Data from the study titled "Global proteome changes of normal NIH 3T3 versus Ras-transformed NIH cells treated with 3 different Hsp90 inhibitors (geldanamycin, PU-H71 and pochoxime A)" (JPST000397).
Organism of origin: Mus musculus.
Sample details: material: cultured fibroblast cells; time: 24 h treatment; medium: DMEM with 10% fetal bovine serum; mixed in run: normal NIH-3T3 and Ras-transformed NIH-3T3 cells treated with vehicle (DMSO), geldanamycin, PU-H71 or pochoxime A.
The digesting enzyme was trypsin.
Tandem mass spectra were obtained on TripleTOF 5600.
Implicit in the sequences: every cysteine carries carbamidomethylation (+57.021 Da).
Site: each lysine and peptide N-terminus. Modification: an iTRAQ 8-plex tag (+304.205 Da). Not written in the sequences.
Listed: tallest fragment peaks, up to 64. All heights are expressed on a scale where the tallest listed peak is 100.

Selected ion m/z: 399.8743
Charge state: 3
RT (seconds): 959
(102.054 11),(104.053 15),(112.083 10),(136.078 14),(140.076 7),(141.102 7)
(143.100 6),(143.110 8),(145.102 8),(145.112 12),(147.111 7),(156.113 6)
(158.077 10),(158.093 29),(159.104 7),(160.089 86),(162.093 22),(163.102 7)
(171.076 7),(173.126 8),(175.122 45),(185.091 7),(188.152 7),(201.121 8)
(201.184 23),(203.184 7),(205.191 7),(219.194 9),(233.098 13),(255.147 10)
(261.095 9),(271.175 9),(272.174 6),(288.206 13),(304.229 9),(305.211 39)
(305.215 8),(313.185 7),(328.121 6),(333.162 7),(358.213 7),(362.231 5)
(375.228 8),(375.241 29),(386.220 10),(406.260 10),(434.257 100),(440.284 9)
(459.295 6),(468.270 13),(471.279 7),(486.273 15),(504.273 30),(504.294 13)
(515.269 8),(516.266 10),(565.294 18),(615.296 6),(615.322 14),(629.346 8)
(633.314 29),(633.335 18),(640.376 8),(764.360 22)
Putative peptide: EMEESIR
Est. probability: 0.99
Modifications: only the fixed ones | Error: -0.3 ppm | Matched intensity: 42% | Bond coverage: 6 of 6 | Species: Mus musculus | Order not fixed by the main ion series: none
Explained peaks:
ion	m/z
b1	434.257
y1	175.122
y4	504.273
y1-NH3	158.093
y3	375.241
y5	633.314
y6	764.360
b2	565.294
y4-H2O	486.273
imm. M	104.053
y2	288.206
imm. E	102.054
a1	406.260
y2-NH3	271.175
cleaved tag	305.215
y3-NH3	358.213